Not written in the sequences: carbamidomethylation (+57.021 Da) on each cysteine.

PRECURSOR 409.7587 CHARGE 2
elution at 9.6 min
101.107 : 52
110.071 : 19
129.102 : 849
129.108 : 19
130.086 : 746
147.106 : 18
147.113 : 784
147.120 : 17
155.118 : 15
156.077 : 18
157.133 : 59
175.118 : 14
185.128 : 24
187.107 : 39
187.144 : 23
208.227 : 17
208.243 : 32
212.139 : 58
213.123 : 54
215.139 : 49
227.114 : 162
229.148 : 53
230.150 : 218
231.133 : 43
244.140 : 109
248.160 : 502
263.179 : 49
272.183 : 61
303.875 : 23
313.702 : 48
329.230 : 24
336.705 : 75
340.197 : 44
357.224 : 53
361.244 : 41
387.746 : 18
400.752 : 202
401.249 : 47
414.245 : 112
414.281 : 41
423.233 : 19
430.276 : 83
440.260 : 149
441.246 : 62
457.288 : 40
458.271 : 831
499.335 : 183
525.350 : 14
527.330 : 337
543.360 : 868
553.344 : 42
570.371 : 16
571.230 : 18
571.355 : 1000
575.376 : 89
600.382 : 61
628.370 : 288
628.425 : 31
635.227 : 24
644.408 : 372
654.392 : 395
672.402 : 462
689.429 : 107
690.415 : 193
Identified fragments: {"y1 +K": 147.113, "y2 +T": 248.160, "y3 +I": 361.244, "y5 +LT": 575.376, "b2 +SR": 244.140, "b3 +L": 357.224, "b4 +T": 458.271, "b5 +I": 571.355, "b6 +T": 672.402, "b6^2": 336.705, "y1-H2O": 129.102, "y1-NH3": 130.086, "y2-H2O": 230.150, "y2-NH3": 231.133, "b2-NH3": 227.114, "b3-NH3": 340.197, "b4-H2O": 440.260, "b4-NH3": 441.246, "b5-H2O": 553.344, "b6-H2O": 654.392, "a3": 329.230, "a4": 430.276, "a5": 543.360, "a6": 644.408, "precursor-H2O^2": 400.752, "precursor-NH3^2": 401.249, "internal LT-CO": 187.144, "internal LT": 215.139, "imm K": 101.107}
Likeliest peptide: SRLTITK (confidence 98%)
Chemical formula: C35H67N11O11
Calculated mass: 817.5022 Da
Error: +0.8 ppm
Matched intensity: 80%
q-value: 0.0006
Species: Homo sapiens
Observed mass: 817.503 Da

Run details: Sample from Homo sapiens. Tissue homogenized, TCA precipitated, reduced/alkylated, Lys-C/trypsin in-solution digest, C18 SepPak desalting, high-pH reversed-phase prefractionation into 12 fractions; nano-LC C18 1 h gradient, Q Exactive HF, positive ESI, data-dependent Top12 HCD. The sample: material: right atrium biopsy; clinical group: mitral valve regurgitation; fraction: 7. The protease used was trypsin. Fragmentation technique: HCD.